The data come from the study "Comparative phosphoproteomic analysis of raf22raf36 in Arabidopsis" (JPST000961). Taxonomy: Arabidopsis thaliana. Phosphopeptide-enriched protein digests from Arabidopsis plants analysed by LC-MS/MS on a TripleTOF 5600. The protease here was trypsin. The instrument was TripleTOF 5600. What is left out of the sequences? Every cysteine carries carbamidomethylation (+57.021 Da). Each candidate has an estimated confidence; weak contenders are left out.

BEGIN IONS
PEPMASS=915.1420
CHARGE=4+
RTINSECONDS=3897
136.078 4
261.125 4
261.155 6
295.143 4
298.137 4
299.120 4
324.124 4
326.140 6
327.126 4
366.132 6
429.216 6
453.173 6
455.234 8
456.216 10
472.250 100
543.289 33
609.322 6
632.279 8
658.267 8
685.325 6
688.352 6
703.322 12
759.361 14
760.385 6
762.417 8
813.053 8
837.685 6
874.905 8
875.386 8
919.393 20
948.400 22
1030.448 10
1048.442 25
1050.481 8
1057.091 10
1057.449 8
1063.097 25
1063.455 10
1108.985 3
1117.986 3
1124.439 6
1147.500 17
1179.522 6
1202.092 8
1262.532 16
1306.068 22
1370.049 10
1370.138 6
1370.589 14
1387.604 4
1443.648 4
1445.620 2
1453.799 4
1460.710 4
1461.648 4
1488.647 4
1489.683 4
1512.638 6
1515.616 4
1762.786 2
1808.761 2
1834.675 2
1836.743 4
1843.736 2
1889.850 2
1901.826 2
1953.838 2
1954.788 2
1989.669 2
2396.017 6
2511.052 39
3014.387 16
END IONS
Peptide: RVDTCAAEFEAHTPYM(+15.99)YSSYDVECESAPNNK
How sure: 99%
Modified residues: oxidation on M16
Bond coverage: 17 of 30
Precursor neutral mass: 3656.539 Da
Order not fixed by the main ion series: R1-T4, A7-F9, A11-H12, P14-Y15, Y17-S18, S19-Y20, E25-S26, A27-N29, N30-K31
Matched peaks: 136.078 -> Y immonium, 261.125 -> internal-PY, 261.155 -> y2, 366.132 -> internal-SYD, 455.234 -> b4-NH3, 472.250 -> b4, 543.289 -> y5, 632.279 -> b5, 685.325 -> b6-H2O, 703.322 -> b6, 759.361 -> y7, 837.685 -> b21+++, 874.905 -> b15++, 919.393 -> y8, 948.400 -> b16++, 1030.448 -> y9-H2O, 1048.442 -> y9, 1050.481 -> b9, 1147.500 -> y10, 1179.522 -> b10, 1262.532 -> y11, 1370.049 -> b23++, 1370.589 -> b12-NH3, 1387.604 -> b12, 1488.647 -> b13, 1512.638 -> y13, 2396.017 -> b20, 2511.052 -> b21